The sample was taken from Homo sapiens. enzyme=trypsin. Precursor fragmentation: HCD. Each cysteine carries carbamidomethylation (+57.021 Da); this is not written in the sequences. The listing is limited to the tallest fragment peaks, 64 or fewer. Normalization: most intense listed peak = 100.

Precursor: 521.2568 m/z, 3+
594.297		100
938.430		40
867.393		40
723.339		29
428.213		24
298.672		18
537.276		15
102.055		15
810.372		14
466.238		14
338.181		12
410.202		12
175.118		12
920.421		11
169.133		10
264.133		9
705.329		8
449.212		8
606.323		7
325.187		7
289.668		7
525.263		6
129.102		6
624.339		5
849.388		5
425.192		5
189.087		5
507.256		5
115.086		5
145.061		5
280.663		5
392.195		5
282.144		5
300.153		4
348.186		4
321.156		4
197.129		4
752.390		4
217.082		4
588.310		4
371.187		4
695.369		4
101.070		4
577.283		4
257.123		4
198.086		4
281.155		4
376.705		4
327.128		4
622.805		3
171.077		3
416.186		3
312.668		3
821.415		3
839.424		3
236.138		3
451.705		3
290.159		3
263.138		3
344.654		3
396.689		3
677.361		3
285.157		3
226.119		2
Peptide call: [+42.0106]-EKQPVAGSEGAQYR, probability 99%
Mods: acetylation on the N-terminus
Theoretical neutral mass: 1560.7532 Da
Error: -3.0 ppm
From protein: Testin (TES, Q9UGI8)
Location: 133-146
Taxon: Homo sapiens
Order not fixed by the main ion series: E1-K2
Peak labels: 594.297 y5, 938.430 y9, 867.393 y8, 723.339 y6, 428.213 b3, 537.276 y4, 102.055 immonium E, 810.372 y7, 466.238 y3, 338.181 y2, 410.202 b3-H2O, 175.118 y1, 920.421 y9-H2O, 169.133 internal PV-CO, 705.329 y6-H2O, 449.212 y3-NH3, 606.323 b5-H2O, 325.187 internal QPV, 525.263 b4, 624.339 b5, 849.388 y8-H2O, 425.192 y8-H2O²⁺, 189.087 internal SE-CO, 507.256 b4-H2O, 145.061 internal GS, 282.144 b2-H2O, 300.153 b2, 348.186 b6²⁺, 321.156 y2-NH3, 197.129 internal PV, 752.390 b7, 217.082 internal SE, 695.369 b6, 101.070 immonium Q, 257.123 internal GAQ, 622.805 y12-H2O²⁺, 312.668 b5²⁺, 821.415 b8-H2O, 839.424 b8, 263.138 b4²⁺, 396.689 y7-H2O²⁺, 677.361 b6-H2O, 226.119 internal QP